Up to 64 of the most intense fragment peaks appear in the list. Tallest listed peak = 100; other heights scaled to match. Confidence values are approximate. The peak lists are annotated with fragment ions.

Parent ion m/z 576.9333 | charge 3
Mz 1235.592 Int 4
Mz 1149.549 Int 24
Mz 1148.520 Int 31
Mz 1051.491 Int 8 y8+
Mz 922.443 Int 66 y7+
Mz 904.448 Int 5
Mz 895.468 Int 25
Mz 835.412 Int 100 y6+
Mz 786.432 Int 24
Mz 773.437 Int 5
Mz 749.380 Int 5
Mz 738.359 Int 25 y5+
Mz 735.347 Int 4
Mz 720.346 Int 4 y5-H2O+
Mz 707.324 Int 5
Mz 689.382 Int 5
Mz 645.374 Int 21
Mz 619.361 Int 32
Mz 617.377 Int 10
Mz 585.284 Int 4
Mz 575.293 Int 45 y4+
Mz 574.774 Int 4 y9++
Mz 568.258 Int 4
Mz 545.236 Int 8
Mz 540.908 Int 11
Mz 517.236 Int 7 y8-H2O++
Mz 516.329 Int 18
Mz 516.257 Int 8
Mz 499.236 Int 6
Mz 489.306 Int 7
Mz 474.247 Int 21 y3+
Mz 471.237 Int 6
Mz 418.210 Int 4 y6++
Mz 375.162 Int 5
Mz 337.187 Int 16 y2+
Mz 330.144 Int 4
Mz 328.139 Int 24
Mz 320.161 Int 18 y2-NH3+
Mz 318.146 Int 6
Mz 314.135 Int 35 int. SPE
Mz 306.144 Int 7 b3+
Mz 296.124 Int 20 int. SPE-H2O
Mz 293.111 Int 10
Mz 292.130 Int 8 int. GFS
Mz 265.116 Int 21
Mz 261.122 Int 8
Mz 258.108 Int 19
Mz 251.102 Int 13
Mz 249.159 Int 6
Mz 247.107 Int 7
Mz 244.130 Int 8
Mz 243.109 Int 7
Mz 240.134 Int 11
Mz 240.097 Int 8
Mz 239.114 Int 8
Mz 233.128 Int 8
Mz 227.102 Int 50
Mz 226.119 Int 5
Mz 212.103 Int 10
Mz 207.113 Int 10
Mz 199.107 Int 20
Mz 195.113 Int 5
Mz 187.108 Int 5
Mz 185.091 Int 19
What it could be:
#1 TGFSTSPESPYTHW[Trp->Kynurenin]K, probable
Elemental formula: C78H109N19O26
Intensity explained: 41%
From protein: Protein arginine N-methyltransferase 1 (PRMT1, Q99873)
Protein's organism: Homo sapiens
Neutral mass: 1727.778 Da

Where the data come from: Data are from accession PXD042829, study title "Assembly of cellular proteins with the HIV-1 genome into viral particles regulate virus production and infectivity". In terms of species, the sample is from Homo sapiens. The sample: strain: SupT1; material: Flag immunoprecipitate from cell lysate. Digestion was done with trypsin. The instrument used was Q Exactive. Note that fragments of known charge are reported as if singly charged.